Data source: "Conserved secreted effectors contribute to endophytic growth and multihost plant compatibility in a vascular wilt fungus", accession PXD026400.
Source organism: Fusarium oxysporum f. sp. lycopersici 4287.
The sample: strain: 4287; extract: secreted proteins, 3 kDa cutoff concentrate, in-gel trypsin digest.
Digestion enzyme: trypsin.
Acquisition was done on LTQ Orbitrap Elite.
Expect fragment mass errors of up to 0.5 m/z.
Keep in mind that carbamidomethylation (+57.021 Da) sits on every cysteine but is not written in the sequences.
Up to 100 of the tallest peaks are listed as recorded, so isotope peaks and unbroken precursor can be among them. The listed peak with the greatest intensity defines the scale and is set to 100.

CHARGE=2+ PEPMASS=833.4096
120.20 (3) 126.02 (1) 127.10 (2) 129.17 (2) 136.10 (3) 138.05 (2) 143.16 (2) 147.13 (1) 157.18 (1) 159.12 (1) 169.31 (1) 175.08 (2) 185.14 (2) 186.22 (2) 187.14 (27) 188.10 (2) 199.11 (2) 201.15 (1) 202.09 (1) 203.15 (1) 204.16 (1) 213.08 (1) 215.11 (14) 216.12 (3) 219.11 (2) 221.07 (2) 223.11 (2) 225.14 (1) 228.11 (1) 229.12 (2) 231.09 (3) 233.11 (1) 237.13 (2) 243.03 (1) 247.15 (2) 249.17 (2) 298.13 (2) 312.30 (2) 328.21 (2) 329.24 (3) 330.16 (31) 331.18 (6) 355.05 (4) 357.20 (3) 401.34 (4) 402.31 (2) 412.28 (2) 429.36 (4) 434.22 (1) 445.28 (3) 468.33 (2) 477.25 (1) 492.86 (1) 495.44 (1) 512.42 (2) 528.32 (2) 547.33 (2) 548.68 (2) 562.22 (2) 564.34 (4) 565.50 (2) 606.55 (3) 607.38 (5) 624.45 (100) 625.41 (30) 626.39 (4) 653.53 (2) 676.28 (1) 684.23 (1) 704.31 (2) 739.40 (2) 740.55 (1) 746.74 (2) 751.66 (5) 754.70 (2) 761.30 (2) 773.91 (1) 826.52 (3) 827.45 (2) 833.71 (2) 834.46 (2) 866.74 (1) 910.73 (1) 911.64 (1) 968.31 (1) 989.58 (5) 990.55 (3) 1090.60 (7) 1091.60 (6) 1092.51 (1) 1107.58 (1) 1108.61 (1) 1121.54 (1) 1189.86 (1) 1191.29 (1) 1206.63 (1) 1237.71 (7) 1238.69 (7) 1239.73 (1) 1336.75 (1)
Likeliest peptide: TLDVFTYSDPPTGPR
Match confidence: confident, 99%
PTMs: none
Monoisotopic mass: 1664.8046 Da
Mass error: +0.0 ppm
Intensity explained: 63%
Precursor neutral mass: 1664.805 Da
Order not fixed by the main ion series: T1-L2, S8-D9, P10-T12, G13-P14
Fragment annotation: 175.08 [y1 +R], 329.24 [y3 +GP], 624.45 [y6 +PPT], 826.52 [y8 +SD], 989.58 [y9 +Y], 1090.60 [y10 +T], 1237.71 [y11 +F], 215.11 [b2 +TL], 330.16 [b3 +D], 429.36 [b4 +V], 607.38 [y6-NH3], 187.14 [a2], 401.34 [a4], 120.20 [immonium F], 136.10 [immonium Y], 625.41 [y6 isotope], 827.45 [y8 isotope], 990.55 [y9 isotope], 1091.60 [y10 isotope]